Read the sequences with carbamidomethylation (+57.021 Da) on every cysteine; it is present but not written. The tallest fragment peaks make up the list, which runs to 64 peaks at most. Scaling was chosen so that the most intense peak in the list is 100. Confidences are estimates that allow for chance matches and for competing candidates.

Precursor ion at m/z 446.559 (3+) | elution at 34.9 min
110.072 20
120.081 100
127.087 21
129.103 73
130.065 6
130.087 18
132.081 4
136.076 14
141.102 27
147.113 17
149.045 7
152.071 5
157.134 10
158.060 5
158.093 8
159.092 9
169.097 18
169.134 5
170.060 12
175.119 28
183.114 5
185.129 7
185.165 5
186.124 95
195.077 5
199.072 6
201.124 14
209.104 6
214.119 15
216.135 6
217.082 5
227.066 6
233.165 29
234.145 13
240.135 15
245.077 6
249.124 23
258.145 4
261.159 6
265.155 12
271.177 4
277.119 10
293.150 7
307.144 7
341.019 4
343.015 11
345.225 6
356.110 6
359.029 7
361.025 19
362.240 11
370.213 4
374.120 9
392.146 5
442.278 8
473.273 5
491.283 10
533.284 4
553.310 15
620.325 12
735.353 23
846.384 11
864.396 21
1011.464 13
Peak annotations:
y1 147.113
y2 234.145
y3 362.240
y4 491.283
y5 620.325
y6 735.353
y7 864.396
y8 1011.464
b2 214.119
y1-H2O 129.103
y1-NH3 130.087
y2-H2O 216.135
y4-H2O 473.273
y7-H2O 846.384
a2 186.124
int ED-CO 217.082
int ED-H2O 227.066
int IF-CO 233.165
int EK-H2O 240.135
int ED 245.077
int FE-CO 249.124
int EK 258.145
int IF 261.159
int FE 277.119
int EDE-H2O 356.110
int EDE 374.120
int FED 392.146
immonium F 120.081
Peptide candidates: {"NVIFEDEEKSK": "99%"}
Bonds covered: 9 of 10
Neutral mass: 1336.655 Da
Residues the ladder does not order: N1-V2

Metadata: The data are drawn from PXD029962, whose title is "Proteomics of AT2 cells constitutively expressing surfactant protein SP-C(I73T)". The sample was sourced from Mus musculus. Recorded for this sample: strain: C57BL/6J; material: isolated lung alveolar type 2 cells; genotype: wild type (WT/CreERT). Proteins were proteolysed with trypsin. Acquisition details: instrument Q Exactive HF, fragmentation HCD.